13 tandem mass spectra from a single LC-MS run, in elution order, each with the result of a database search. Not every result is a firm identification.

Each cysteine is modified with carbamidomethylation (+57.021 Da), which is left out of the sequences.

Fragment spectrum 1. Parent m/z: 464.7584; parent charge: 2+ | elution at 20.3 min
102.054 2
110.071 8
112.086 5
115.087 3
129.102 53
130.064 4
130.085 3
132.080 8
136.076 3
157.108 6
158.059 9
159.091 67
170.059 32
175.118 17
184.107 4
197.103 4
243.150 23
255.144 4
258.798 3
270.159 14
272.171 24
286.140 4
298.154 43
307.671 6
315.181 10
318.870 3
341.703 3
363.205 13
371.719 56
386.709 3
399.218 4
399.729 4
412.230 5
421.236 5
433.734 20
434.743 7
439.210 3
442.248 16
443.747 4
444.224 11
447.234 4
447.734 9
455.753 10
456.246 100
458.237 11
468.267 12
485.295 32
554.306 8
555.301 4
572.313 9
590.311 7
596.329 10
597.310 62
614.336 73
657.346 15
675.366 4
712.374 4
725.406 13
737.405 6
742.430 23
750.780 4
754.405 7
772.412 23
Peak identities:
175.118	y1
272.171	y2
485.295	y4
243.150	y4²⁺
614.336	y5
307.671	y5²⁺
742.430	y6
371.719	y6²⁺
315.181	b2
444.224	b3
657.346	b5
754.405	b6
157.108	y1-H2O
255.144	y2-NH3
468.267	y4-NH3
596.329	y5-H2O
597.310	y5-NH3
725.406	y6-NH3
363.205	y6-NH3²⁺
298.154	b2-NH3
455.753	prec-H2O²⁺
456.246	prec-NH3²⁺
102.054	imm E
112.086	imm R-NH3
159.091	imm W
Best hit: WKEGRPR, confident, 99%
Modifications: none
Formula: C41H65N15O10

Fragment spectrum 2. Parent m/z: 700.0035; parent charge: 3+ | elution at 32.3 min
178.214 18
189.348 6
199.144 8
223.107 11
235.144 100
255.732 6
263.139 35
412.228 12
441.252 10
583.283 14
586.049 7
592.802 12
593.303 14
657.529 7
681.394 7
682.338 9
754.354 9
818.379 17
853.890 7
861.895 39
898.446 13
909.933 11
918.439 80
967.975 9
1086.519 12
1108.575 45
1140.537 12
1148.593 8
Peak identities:
412.228	y3
898.446	y8
1108.575	y10
818.379	y14²⁺
861.895	y15²⁺
918.439	y16²⁺
967.975	y17²⁺
263.139	b2
909.933	y16-NH3²⁺
235.144	a2
Best hit: YVISETCHPLEGNSVHQK, probable, 90%
Modifications: only the fixed ones
Formula: C90H140N26O30S

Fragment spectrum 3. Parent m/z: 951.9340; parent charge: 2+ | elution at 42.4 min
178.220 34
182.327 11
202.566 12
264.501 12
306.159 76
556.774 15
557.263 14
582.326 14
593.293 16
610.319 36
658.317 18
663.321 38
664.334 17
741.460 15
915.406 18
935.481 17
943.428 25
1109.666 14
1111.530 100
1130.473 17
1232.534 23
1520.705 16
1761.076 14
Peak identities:
306.159	y2
663.321	y6
915.406	y8
1111.530	y10
658.317	y12²⁺
943.428	prec-NH3²⁺
Best hit: ETLEDGFPVHDGKGDMR, probable, 90%
Modifications: none
Formula: C80H123N23O29S

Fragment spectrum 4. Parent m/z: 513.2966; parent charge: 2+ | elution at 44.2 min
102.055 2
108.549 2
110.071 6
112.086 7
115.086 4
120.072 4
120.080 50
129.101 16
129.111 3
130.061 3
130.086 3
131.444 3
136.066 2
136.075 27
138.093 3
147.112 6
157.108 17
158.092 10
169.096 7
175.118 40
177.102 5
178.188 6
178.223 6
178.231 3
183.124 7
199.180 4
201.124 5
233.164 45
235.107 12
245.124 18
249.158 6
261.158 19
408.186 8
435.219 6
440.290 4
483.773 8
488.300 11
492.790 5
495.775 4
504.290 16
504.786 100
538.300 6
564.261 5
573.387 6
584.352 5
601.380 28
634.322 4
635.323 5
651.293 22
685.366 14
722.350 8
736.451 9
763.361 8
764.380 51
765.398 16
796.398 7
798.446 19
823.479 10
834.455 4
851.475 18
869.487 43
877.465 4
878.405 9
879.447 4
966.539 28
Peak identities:
175.118	y1
538.300	y4
685.366	y5
798.446	y6
869.487	y7
488.300	b4
601.380	b5
851.475	b7
157.108	y1-H2O
158.092	y1-NH3
245.124	y2-NH3
408.186	y3-NH3
584.352	b5-NH3
834.455	b7-NH3
573.387	a5
823.479	a7
504.290	prec-H2O²⁺
504.786	prec-NH3²⁺
112.086	imm R-NH3
120.080	imm F
136.075	imm Y
Best hit: RALFLYSR, confident, 99%
Modifications: none
Formula: C48H76N14O11
Looks chimeric with: FLLSESGSGK [z=2] - y1 147.112, b2 261.158, y5 435.219, y6 564.261, y7 651.293, y8 764.380, y9 877.465

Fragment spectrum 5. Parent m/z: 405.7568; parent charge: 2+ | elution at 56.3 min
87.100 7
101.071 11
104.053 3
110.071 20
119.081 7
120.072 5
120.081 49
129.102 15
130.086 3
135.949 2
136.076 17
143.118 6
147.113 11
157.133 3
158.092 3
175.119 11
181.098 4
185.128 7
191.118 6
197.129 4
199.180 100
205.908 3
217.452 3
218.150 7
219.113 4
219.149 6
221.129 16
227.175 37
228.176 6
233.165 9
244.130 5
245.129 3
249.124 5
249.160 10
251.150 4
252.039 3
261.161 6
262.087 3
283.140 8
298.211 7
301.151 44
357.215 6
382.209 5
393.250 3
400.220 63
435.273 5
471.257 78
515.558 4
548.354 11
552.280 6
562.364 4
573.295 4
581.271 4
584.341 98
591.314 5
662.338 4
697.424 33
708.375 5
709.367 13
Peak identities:
147.113	y1
584.341	y6
697.424	y7
227.175	b2
129.102	y1-H2O
130.086	y1-NH3
199.180	a2
228.176	b2 iso1
Best hit: ILPGSPVK, likely, 80%

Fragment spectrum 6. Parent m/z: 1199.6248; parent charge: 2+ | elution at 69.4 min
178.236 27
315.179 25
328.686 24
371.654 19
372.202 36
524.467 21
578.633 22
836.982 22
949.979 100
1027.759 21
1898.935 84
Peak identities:
1898.935	y16
949.979	y16²⁺
372.202	b3
315.179	KW internal
Best hit: GKWKPPMIDNPSYQGIWKPR, possible, 60%

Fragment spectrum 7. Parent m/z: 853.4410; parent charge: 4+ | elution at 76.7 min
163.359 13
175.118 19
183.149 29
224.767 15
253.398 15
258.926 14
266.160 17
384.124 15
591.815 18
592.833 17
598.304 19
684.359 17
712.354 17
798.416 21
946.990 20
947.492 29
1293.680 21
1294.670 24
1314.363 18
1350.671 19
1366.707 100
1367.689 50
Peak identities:
175.118	y1
598.304	y6
798.416	y8
591.815	y12²⁺
1366.707	y14
946.990	y20²⁺
1350.671	b16
947.492	y20²⁺ iso1
Best hit: ASLPPKPGTMAAGGGGPAPLSSAAPSPLSSSLGTAGHR, possible, 60%

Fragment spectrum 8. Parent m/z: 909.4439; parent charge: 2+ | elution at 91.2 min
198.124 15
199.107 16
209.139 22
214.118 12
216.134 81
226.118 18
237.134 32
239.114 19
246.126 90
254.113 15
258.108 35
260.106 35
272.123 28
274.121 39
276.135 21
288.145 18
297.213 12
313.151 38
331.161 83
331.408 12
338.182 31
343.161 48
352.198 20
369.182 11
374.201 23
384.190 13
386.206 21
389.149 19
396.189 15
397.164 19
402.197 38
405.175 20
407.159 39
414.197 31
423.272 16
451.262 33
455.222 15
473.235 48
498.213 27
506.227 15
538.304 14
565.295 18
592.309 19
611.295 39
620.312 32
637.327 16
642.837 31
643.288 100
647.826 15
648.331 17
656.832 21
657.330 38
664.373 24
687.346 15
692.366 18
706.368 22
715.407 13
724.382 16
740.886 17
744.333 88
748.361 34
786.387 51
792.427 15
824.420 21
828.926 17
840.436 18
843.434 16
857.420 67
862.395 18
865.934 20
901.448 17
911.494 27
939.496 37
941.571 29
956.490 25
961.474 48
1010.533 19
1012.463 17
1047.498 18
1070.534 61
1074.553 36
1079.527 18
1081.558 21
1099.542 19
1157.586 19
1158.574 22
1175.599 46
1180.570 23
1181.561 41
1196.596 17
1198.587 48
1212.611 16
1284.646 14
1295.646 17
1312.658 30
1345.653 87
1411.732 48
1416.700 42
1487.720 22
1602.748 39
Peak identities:
407.159	y3
506.227	y4
643.288	y5
744.333	y6
857.420	y7
956.490	y8
1070.534	y9
1198.587	y10
1345.653	y11
1416.700	y12
1487.720	y13
1602.748	y14
865.934	y15²⁺
216.134	b2
331.161	b3
402.197	b4
473.235	b5
620.312	b6
748.361	b7
862.395	b8
961.474	b9
1074.553	b10
1175.599	b11
1312.658	b12
656.832	b12²⁺
1411.732	b13
706.368	b13²⁺
786.387	b14²⁺
389.149	y3-H2O
1180.570	y10-H2O
1181.561	y10-NH3
198.124	b2-H2O
199.107	b2-NH3
313.151	b3-H2O
384.190	b4-H2O
455.222	b5-H2O
1157.586	b11-H2O
1158.574	b11-NH3
1295.646	b12-NH3
647.826	b12-H2O²⁺
648.331	b12-NH3²⁺
374.201	a4
592.309	a6
209.139	HV-CO internal
214.118	NV internal
237.134	HV internal
239.114	TH internal
246.126	CL-CO internal
258.108	DAA internal
260.106	VC internal
274.121	CL internal
276.135	FQ internal
338.182	THV internal
352.198	LTH internal
386.206	KDAA internal
397.164	HVC internal
405.175	DAAF internal
451.262	VLTH internal
498.213	THVC internal
Best hit: SKDAAFQNVLTHVCLD, confident, 99%
Modifications: only the fixed ones
Formula: C78H124N22O26S

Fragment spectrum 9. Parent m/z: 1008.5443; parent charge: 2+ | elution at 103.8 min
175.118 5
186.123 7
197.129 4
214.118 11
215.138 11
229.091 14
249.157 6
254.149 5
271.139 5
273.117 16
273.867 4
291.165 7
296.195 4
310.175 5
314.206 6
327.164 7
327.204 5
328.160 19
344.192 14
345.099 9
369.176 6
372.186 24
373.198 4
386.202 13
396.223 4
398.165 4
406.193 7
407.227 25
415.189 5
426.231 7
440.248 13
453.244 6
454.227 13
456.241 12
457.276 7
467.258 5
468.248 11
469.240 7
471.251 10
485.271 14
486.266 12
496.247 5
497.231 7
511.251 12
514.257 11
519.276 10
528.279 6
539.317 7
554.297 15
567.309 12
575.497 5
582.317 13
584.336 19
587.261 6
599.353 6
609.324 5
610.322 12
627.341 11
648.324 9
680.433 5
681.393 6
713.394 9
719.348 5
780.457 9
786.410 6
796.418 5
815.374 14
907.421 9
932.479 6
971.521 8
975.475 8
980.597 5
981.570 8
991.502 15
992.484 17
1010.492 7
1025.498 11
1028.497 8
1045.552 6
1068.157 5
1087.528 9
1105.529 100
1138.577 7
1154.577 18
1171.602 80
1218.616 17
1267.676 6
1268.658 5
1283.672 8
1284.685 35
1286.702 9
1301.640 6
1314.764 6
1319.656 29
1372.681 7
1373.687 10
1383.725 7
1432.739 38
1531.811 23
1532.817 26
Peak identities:
291.165	y3
406.193	y4
519.276	y5
648.324	y6
719.348	y7
907.421	y9
1105.529	y11
1218.616	y12
1319.656	y13
1432.739	y14
1531.811	y15
215.138	b2
386.202	b4
485.271	b5
584.336	b6
1087.528	y11-H2O
1301.640	y13-H2O
197.129	b2-H2O
254.149	b3-H2O
369.176	b4-NH3
467.258	b5-H2O
468.248	b5-NH3
567.309	b6-NH3
780.457	b8-H2O
457.276	a5
271.139	GNV internal
273.117	TGN internal
296.195	VIT-H2O internal
314.206	VIT internal
372.186	TGNV internal
587.261	PTSTAE internal
1532.817	y15 iso1
Best hit: ITGNVVITLPTSTAELDGSK, confident, 99%
Modifications: none
Formula: C87H150N22O32

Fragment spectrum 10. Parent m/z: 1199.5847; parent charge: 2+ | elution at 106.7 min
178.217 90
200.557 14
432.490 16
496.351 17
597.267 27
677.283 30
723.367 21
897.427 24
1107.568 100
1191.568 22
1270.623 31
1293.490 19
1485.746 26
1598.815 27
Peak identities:
723.367	y7
897.427	y9
1107.568	y11
1270.623	y12
1485.746	y14
1598.815	y15
597.267	b6-NH3
Best hit: QQATQGWINTYPLSSGMSTISK, probable, 90%
Modifications: none
Formula: C104H164N28O35S

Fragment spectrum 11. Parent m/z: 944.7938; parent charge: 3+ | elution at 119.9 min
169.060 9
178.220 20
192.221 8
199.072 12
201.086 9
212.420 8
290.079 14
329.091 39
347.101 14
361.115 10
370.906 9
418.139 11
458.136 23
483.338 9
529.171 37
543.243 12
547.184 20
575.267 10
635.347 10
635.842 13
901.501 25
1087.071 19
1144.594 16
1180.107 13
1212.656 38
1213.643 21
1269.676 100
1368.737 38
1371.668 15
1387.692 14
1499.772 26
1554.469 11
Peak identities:
901.501	y7
1212.656	y10
1269.676	y11
635.347	y11²⁺
1368.737	y12
1499.772	y13
1087.071	y20²⁺
347.101	b3
547.184	b5
169.060	b2-H2O
329.091	b3-H2O
458.136	b4-H2O
529.171	b5-H2O
201.086	EA internal
290.079	CE internal
361.115	CEA internal
418.139	GCEA internal
Best hit: EGCEAIVDTGTSLMVGPVDEVRELQK, probable, 90%
Modifications: only the fixed ones
Formula: C118H198N32O44S2

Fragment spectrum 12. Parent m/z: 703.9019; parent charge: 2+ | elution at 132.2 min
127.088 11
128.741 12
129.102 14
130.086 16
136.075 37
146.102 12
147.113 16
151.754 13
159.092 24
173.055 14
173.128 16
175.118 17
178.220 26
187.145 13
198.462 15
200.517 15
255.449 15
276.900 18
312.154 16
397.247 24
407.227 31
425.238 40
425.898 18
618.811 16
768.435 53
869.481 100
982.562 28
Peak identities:
147.113	y1
768.435	y7
869.481	y8
982.562	y9
312.154	b3
425.238	b4
129.102	y1-H2O
130.086	y1-NH3
407.227	b4-H2O
Best hit: [-17.0265]-QISLLTSAVNHLK, probable, 90%
Modifications: cyclisation to pyroglutamate on the N-terminus
Formula: C63H107N17O19

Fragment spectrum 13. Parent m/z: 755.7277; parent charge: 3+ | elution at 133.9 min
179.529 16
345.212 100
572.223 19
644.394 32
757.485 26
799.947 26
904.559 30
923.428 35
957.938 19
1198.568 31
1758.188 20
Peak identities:
345.212	y3
644.394	y6
757.485	y7
904.559	y8
923.428	b8
1198.568	b10
Best hit: IAIDHNQMFQYFITVVPTK, probable, 90%
Modifications: none
Formula: C106H161N25O28S

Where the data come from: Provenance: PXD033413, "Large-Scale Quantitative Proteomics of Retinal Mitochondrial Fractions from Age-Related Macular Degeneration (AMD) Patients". Sample species: Homo sapiens. The peptides result from digestion with trypsin. These spectra were measured on Orbitrap Fusion Lumos.